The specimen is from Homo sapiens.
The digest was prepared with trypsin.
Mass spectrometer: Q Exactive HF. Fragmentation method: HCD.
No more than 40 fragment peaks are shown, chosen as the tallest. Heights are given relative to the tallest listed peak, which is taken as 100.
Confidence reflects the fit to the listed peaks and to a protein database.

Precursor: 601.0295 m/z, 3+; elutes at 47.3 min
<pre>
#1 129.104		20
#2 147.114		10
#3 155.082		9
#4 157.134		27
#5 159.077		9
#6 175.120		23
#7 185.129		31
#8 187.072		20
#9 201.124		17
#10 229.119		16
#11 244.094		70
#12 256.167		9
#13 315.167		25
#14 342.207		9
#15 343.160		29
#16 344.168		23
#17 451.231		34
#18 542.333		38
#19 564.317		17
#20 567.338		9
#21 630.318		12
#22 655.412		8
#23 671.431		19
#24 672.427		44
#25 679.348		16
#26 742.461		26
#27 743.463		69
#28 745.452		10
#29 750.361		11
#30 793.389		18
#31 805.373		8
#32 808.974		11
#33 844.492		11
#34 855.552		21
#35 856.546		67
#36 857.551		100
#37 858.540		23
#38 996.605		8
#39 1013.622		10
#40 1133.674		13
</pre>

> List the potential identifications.
IAAAIEVHEVLLPGLQK
Confidence: 0.99
Not ruled out: -

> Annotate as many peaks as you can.
129.104,y1-H2O
147.114,y1
157.134,a2
185.129,b2
256.167,b3
542.333,y5
567.338,y10(2+)
655.412,y6
808.974,y15(2+)
844.492,y16(2+)
996.605,y9
1133.674,y10

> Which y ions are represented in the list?
y1, y5, y6, y9, y10, y15 and y16.